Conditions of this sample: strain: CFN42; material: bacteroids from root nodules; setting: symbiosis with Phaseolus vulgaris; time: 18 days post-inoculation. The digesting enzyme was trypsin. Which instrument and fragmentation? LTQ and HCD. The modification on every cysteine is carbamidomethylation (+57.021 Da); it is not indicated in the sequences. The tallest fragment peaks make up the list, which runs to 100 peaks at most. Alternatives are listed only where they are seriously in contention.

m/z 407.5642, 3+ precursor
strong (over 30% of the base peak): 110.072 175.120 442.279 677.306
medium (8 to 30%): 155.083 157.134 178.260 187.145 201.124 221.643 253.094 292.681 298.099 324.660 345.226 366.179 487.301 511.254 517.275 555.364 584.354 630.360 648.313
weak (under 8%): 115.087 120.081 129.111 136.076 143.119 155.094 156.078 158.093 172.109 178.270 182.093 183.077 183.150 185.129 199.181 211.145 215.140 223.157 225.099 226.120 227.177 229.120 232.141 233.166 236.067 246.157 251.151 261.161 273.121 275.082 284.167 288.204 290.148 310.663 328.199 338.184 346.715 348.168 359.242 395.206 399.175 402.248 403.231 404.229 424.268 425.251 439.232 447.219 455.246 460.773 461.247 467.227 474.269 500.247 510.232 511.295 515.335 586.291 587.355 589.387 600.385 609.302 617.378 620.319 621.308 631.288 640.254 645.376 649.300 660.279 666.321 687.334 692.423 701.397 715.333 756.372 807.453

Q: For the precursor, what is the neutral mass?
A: Mass (neutral) 1219.671 Da, computed as (m/z − 1.00728) × 3.

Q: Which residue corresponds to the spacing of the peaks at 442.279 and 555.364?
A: For a gap of 113.085, the match is leucine or isoleucine (L/I), with residue mass 113.084.

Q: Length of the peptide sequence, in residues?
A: Peptide length = 11 residues.

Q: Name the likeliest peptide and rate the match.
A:
- QATLDHIPLGR - 99%

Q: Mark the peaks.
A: immonium H 110.072, y1-NH3 158.093, a2 172.109, y1 175.120, b2-H2O 182.093, b2-NH3 183.077, int. IP-CO 183.150, int. TL-CO 187.145, int. LD-CO 201.124, int. IP 211.145, int. TL 215.140, y4^2 221.643, int. HI-CO 223.157, int. DH-CO 225.099, int. LD 229.120, y2 232.141, int. HI 251.151, int. DH 253.094, b6-H2O^2 324.660, y3-NH3 328.199, y3 345.226, y6^2 346.715, int. LDH 366.179, y7^2 404.229, y4-H2O 424.268, y4-NH3 425.251, y4 442.279, y8^2 460.773, int. TLDH 467.227, b5-H2O 511.254, y9^2 511.295, y5 555.364, b6-H2O 648.313, b6-NH3 649.300, b6 666.321, y6 692.423, y7 807.453

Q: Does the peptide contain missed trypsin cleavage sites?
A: No missed sites.

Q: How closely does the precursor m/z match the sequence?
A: Theory gives m/z 407.5630; the error is then +2.8 ppm.

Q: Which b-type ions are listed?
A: b6.

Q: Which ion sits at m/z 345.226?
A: The ion at m/z 345.226 is y3, corresponding to the last 3 residues (LGR), charge 1+.